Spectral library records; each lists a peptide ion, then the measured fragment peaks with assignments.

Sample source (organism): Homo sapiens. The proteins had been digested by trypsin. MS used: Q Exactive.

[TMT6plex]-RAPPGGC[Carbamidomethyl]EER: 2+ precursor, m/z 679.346
112.087	16	imm(R-NH3)
115.087	11	?
116.070	18	?
138.055	21	?
144.361	11	?
158.092	17	y1-NH3
175.119	79	y1
175.156	13	?
204.086	16	?
223.786	12	?
228.976	13	?
230.170	43	tag ion
304.161	71	y2
341.249	13	?
344.249	100	?
345.197	11	?
369.245	36	?
386.272	62	b1
412.287	32	?
429.314	22	a2
440.281	40	b2-NH3
449.250	13	?
451.193	13	y8²⁺
513.773	25	?
633.841	13	?
649.328	24	?
670.831	79	p-NH3²⁺
744.301	16	?
745.281	12	?
787.303	13	y7-NH3
804.331	15	y7
841.350	15	?
884.355	23	y8-NH3
901.380	61	y8
972.420	64	y9
1026.534	21	?
1155.577	20	?
1183.540	17	?
1185.544	22	?
1201.584	12	?
Certainty: 99%

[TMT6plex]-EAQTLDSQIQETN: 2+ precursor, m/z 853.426
133.060	47	y1
148.060	24	?
185.091	13	?
187.071	22	?
195.076	12	?
201.086	13	?
210.024	12	?
213.086	22	?
216.097	18	y2-H2O
217.081	14	y2-NH3
230.113	13	internal QT
230.169	33	tag ion
234.107	19	y2
240.097	17	internal QE-H2O
241.081	21	?
242.149	13	internal QI
249.107	19	?
258.107	20	internal QE
342.128	12	?
359.211	34	b1
430.248	35	b2
530.311	15	a3
558.306	69	b3
631.359	15	a4
641.343	27	b4-H2O
659.353	87	b4
744.441	12	a5
772.436	37	b5
887.463	100	b6
910.395	12	?
911.395	14	?
956.487	16	b7-H2O
974.494	31	b7
991.520	25	?
1039.436	17	?
1040.435	17	?
1074.558	18	a8
1084.542	19	b8-H2O
1102.552	43	b8
1169.480	16	?
Certainty: 99%

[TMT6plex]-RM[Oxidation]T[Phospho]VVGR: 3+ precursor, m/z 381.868
110.071	10	?
112.086	15	imm(R-NH3)
115.086	12	?
116.070	9	?
158.092	16	y1-NH3
173.149	7	?
175.119	35	y1
179.642	37	?
193.639	47	b1²⁺
215.113	11	y2-NH3
221.160	12	?
230.169	28	tag ion
232.140	32	y2
247.152	9	?
247.196	11	?
248.180	27	?
249.670	7	?
258.676	14	?
262.678	8	?
276.676	40	?
298.658	7	?
303.699	18	?
308.675	13	b3-H3PO4²⁺
312.213	20	?
319.204	7	?
326.210	7	?
327.876	100	?
331.208	70	y3
333.880	63	?
344.249	10	?
349.208	8	p-H3PO4³⁺
369.244	18	?
414.252	13	?
430.276	41	y4
441.770	7	?
443.265	12	?
452.280	8	?
513.315	16	y5-H3PO4
535.319	17	?
596.352	10	?
Certainty: 99%